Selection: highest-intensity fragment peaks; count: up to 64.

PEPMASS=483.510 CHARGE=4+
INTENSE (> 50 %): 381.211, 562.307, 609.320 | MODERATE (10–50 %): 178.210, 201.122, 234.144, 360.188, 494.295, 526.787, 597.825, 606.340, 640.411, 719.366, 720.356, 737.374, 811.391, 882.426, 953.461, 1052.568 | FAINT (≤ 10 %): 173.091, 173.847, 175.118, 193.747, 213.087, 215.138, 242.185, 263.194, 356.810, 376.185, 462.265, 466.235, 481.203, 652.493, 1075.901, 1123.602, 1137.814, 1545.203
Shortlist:
#1 IKIERPDAEAAQDIFSK [secure]
Modified residues: none
Molecular formula: C85H139N23O28
Matched intensity: 73%
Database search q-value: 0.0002
Taxon: Mycolicibacterium smegmatis
Observed mass: 1930.011 Da
Residues whose order the peaks leave open: I1-K2, I3-R5, P6-A8, S16-K17
What each peak is:
  562.307 b(10)++
  381.211 y(3)+
  609.320 y(5)+
  526.787 b(9)++
  234.144 y(2)+
  720.356 y(6)-NH3+
  597.825 b(11)++
  494.295 y(4)+
  719.366 b(13)++
  737.374 y(6)+
  640.411 b(5)+
  360.188 y(6)-H2O++
  1052.568 b(9)+
  242.185 b(2)+
  462.265 b(8)++
  1123.602 b(10)+
  213.087 int. PD
  376.185 int. DIF

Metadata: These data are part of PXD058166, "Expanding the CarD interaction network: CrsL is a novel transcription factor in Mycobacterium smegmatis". The sample under study is from Mycolicibacterium smegmatis. The sample: material: cells; genotype: CarD-FLAG; treatment: anhydrotetracycline induction; dose: 1 ng/mL anhydrotetracycline; time: stationary phase (24 h); medium: Middlebrook 7H9 with 0.2% glycerol and 0.05% Tween 80; extract: anti-FLAG immunoprecipitation eluate. The proteins were cleaved with trypsin. Precursors were fragmented using HCD; instrument: Orbitrap Fusion Lumos.